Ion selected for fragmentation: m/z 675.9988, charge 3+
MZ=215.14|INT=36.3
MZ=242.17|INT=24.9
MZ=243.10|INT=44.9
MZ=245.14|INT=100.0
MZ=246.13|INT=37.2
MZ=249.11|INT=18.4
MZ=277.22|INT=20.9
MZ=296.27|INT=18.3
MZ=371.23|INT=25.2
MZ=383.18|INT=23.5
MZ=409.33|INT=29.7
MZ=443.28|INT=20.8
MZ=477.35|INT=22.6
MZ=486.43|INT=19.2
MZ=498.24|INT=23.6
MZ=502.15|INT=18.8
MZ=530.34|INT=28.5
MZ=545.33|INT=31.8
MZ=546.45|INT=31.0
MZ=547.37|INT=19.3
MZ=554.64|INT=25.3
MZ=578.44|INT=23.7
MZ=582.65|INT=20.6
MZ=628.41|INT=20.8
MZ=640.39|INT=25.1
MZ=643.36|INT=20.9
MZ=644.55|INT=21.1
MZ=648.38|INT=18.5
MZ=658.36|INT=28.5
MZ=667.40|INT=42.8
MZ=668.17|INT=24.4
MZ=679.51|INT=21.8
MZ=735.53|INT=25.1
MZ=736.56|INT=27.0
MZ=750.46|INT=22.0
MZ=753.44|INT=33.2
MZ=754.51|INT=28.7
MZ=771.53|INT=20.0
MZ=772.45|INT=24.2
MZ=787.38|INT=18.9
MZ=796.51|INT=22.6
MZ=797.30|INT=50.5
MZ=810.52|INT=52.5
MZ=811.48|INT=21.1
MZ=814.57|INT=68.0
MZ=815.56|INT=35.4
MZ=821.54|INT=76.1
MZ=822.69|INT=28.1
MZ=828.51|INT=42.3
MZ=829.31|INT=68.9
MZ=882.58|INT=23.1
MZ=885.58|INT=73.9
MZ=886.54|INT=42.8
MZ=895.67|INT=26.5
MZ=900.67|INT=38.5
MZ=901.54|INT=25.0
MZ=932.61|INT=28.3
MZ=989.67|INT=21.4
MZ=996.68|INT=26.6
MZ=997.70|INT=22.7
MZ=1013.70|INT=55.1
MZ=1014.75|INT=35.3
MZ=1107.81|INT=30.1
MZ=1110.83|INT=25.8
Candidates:
1. IEQPPTSFLQAM(ox)EEYVK (99%)
Modifications: oxidation on M12 | Theoretical neutral mass: 2024.9765 Da | Precursor mass error: -0.9 ppm | Matched intensity: 34% | Bond coverage: 8 of 16 | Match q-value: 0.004
Fragment assignments:
MZ=215.14|INT=36.3 <a2>
MZ=242.17|INT=24.9 <unknown>
MZ=243.10|INT=44.9 <b2>
MZ=245.14|INT=100.0 <unknown>
MZ=246.13|INT=37.2 <unknown>
MZ=249.11|INT=18.4 <unknown>
MZ=277.22|INT=20.9 <unknown>
MZ=296.27|INT=18.3 <unknown>
MZ=371.23|INT=25.2 <b3>
MZ=383.18|INT=23.5 <unknown>
MZ=409.33|INT=29.7 <y3>
MZ=443.28|INT=20.8 <y7^2>
MZ=477.35|INT=22.6 <unknown>
MZ=486.43|INT=19.2 <unknown>
MZ=498.24|INT=23.6 <unknown>
MZ=502.15|INT=18.8 <unknown>
MZ=530.34|INT=28.5 <unknown>
MZ=545.33|INT=31.8 <unknown>
MZ=546.45|INT=31.0 <unknown>
MZ=547.37|INT=19.3 <unknown>
MZ=554.64|INT=25.3 <unknown>
MZ=578.44|INT=23.7 <unknown>
MZ=582.65|INT=20.6 <unknown>
MZ=628.41|INT=20.8 <unknown>
MZ=640.39|INT=25.1 <unknown>
MZ=643.36|INT=20.9 <unknown>
MZ=644.55|INT=21.1 <unknown>
MZ=648.38|INT=18.5 <b6-H2O>
MZ=658.36|INT=28.5 <unknown>
MZ=667.40|INT=42.8 <y5>
MZ=668.17|INT=24.4 <unknown>
MZ=679.51|INT=21.8 <unknown>
MZ=735.53|INT=25.1 <b7-H2O>
MZ=736.56|INT=27.0 <unknown>
MZ=750.46|INT=22.0 <unknown>
MZ=753.44|INT=33.2 <b7>
MZ=754.51|INT=28.7 <unknown>
MZ=771.53|INT=20.0 <unknown>
MZ=772.45|INT=24.2 <unknown>
MZ=787.38|INT=18.9 <unknown>
MZ=796.51|INT=22.6 <y6-H2O>
MZ=797.30|INT=50.5 <unknown>
MZ=810.52|INT=52.5 <unknown>
MZ=811.48|INT=21.1 <unknown>
MZ=814.57|INT=68.0 <y6>
MZ=815.56|INT=35.4 <y6 isotope>
MZ=821.54|INT=76.1 <unknown>
MZ=822.69|INT=28.1 <unknown>
MZ=828.51|INT=42.3 <y14^2>
MZ=829.31|INT=68.9 <unknown>
MZ=882.58|INT=23.1 <unknown>
MZ=885.58|INT=73.9 <y7>
MZ=886.54|INT=42.8 <y7 isotope>
MZ=895.67|INT=26.5 <unknown>
MZ=900.67|INT=38.5 <b8>
MZ=901.54|INT=25.0 <b8 isotope>
MZ=932.61|INT=28.3 <unknown>
MZ=989.67|INT=21.4 <unknown>
MZ=996.68|INT=26.6 <unknown>
MZ=997.70|INT=22.7 <unknown>
MZ=1013.70|INT=55.1 <b9 or y8>
MZ=1014.75|INT=35.3 <unknown>
MZ=1107.81|INT=30.1 <unknown>
MZ=1110.83|INT=25.8 <unknown>

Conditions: In terms of species, the sample is from Arabidopsis thaliana. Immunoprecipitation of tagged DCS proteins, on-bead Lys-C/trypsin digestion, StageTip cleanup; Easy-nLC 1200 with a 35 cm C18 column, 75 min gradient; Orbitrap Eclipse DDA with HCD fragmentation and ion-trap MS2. Sample conditions: genotype: DCS4 overexpression (Flag tag); treatment: immunoprecipitation bait DCS4 (Flag tag). Digested with trypsin. Spectra were acquired by HCD fragmentation. MS2 resolution: low (0.5 m/z tolerance).